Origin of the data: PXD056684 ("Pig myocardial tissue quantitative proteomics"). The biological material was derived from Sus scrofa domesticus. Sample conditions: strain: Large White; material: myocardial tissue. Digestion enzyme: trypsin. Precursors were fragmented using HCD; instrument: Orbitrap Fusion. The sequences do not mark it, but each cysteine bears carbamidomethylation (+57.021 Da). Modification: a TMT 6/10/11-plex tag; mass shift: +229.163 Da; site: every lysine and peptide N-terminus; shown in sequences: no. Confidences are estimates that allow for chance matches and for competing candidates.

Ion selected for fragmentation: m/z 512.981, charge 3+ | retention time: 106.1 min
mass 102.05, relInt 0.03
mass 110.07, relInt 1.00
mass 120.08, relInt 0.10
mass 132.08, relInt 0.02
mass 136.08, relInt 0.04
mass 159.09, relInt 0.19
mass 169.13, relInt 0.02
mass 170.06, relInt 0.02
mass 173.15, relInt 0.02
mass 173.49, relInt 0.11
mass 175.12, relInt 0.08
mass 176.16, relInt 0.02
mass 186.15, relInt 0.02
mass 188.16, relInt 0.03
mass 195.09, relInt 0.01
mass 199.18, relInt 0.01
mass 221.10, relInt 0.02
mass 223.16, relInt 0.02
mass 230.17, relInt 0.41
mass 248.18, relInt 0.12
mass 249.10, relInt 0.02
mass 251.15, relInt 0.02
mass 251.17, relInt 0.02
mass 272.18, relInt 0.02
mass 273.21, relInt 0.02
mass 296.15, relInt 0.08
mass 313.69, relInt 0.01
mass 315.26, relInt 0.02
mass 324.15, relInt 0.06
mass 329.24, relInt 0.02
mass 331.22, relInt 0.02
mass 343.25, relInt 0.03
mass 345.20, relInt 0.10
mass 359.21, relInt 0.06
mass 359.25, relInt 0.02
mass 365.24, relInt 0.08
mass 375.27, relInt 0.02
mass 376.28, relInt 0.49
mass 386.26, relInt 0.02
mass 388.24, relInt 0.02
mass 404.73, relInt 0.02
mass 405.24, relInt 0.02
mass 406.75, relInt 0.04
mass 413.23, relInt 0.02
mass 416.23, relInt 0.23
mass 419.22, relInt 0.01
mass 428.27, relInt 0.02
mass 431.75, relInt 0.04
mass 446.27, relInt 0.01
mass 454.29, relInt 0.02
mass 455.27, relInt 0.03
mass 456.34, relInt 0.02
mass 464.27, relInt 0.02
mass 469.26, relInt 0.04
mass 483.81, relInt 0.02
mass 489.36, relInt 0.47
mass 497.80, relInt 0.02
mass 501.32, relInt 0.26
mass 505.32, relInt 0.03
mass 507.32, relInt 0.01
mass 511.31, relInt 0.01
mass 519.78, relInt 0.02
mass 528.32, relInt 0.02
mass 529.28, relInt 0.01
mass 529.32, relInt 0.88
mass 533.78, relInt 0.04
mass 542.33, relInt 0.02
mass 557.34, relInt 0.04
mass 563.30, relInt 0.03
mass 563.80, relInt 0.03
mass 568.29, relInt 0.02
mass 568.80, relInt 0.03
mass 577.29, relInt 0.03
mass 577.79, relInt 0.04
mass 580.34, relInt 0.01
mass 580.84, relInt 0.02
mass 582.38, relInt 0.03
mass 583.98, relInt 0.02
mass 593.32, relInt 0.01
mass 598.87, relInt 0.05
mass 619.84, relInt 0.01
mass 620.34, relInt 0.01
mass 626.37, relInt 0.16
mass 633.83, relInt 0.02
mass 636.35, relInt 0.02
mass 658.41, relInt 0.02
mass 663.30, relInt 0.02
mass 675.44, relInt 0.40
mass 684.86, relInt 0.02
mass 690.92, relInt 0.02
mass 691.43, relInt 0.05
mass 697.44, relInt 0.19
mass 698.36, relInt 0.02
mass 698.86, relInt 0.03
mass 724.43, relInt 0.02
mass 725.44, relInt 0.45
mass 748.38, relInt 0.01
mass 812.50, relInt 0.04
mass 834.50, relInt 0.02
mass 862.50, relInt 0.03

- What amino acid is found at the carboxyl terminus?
  Lysine, written K.

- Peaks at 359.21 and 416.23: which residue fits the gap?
  The gap amounts to 57.02; the matching residue is glycine (G) at residue mass 57.02.

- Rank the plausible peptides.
  EGIPVHWLK
Conf.: 0.99

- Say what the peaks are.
  imm E 102.05, imm H 110.07, imm W 159.09, cleaved tag 230.17, internal HW-CO 296.15, internal HW 324.15, a1 331.22, b1 359.21, y1-NH3 359.25, y1 376.28, a2 388.24, y4 2+ 406.75, b2 416.23, b6 2+ 431.75, y2 489.36, a3 501.32, b3-H2O 511.31, b3 529.32, b4 626.37, y3-NH3 658.41, y3 675.44, a5 697.44, b5 725.44, y4 812.50, a6 834.50, b6 862.50

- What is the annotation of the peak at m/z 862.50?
  The signal at m/z 862.50 is annotated b6: the first 6 residues (EGIPVH), charge 1+.

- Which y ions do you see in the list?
  y1, y2, y3 and y4.

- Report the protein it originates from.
  Obscurin (OBSCN, A0A8W4FKS7), residues 3150 to 3158; it is shared, with other genes numbering 4.

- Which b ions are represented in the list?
  b1, b2, b3, b4, b5 and b6.